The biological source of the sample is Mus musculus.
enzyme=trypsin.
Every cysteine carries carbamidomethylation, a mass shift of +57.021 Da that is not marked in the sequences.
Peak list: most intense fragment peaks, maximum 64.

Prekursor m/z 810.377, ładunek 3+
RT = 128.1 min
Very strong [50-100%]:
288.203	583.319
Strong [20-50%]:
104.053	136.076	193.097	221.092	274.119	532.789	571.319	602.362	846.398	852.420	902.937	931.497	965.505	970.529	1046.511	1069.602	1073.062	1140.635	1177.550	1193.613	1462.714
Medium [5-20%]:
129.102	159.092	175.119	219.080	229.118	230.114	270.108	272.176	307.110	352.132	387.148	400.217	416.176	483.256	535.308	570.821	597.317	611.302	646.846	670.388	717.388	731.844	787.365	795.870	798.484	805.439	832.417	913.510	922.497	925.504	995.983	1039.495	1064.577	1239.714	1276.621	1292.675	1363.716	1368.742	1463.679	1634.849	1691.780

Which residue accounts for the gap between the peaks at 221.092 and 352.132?
Spacing 131.040 -> methionine (M), residue mass 131.040.

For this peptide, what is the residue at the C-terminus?
Lysine, symbol K.

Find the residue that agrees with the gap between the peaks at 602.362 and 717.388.
The observed gap, 115.026, agrees with the residue mass of aspartate (D), 115.027.

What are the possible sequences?
1. GYMSWITQGEVMDVDDLREGK (almost certain)

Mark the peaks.
104.05 [M immonium]; 129.10 [y1-H2O]; 136.08 [Y immonium]; 159.09 [W immonium]; 193.10 [a2]; 221.09 [b2]; 352.13 [b3]; 400.22 [int(ITQG)]; 416.18 [int(TQGE)]; 602.36 [y5]; 717.39 [y6]; 731.84 [y13++]; 787.37 [y14-NH3++]; 795.87 [y14++]; 832.42 [y7]; 846.40 [y15++]; 902.94 [y16++]; 995.98 [y17++]; 1039.50 [y18++]; 1046.51 [y9]; 1177.55 [y10]; 1276.62 [y11]; 1691.78 [y15]